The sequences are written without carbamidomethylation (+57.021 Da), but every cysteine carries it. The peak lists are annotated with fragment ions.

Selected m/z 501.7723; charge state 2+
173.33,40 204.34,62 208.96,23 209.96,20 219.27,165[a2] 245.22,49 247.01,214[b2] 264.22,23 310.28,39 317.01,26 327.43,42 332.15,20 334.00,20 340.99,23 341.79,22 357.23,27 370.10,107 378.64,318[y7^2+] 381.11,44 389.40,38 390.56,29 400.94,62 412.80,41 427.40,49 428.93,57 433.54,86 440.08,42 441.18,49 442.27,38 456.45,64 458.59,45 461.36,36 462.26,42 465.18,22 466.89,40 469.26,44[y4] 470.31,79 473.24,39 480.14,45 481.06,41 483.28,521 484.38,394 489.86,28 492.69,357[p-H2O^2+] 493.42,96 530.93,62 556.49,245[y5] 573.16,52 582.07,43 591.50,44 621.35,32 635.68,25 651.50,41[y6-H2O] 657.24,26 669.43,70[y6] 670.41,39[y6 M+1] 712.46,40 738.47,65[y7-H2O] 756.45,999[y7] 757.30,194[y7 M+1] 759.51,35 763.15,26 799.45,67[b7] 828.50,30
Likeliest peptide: FVSISQHGK
Assignment confidence: secure
Mods: none | Backbone bonds with an ion: 5 of 8 | Precursor neutral mass: 1001.530 Da | Order taken from the database: F1-V2, Q6-H7, G8-K9

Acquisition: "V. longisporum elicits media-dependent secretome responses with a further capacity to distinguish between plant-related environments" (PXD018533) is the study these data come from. The analysed material came from Verticillium longisporum. Conditions of this sample: strain: Vl43; material: culture supernatant (exoproteome); medium: simulated xylem medium; time: 4 days in test medium after 4 days pre-culture. For digestion, trypsin was used. Fragmentation by CID; spectra measured on LTQ Orbitrap Velos. MS2 resolution: low (0.5 m/z tolerance).